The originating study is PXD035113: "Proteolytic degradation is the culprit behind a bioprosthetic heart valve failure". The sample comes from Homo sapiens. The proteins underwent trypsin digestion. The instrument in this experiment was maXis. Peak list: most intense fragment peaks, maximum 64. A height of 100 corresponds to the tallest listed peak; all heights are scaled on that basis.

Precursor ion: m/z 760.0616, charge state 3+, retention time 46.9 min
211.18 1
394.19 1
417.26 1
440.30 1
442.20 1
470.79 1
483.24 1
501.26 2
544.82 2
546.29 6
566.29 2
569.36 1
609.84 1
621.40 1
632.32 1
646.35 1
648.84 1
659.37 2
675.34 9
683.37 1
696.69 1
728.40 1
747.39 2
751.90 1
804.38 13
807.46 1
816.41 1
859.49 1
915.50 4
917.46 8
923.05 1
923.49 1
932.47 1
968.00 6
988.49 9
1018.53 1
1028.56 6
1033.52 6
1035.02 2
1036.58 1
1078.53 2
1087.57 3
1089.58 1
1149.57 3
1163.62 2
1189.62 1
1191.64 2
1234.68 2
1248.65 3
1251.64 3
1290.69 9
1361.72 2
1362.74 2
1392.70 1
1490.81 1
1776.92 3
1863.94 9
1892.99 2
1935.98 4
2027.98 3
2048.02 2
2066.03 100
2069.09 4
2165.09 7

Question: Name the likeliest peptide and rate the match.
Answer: LVMASLYHIYVALEEEIER [0.99]

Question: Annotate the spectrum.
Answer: 2066.03 y17 | 804.38 y6 | 675.34 y5 | 1863.94 y15 | 1290.69 b11 | 988.49 y8 | 917.46 y7 | 2165.09 y18 | 1028.56 b9 | 546.29 y4 | 1033.52 y17 2+ | 968.00 y16 2+ | 1776.92 y14 | 1087.57 y9 | 2048.02 y17-H2O | 1361.72 b12 | 1163.62 a10 | 1191.64 b10 | 932.47 y15 2+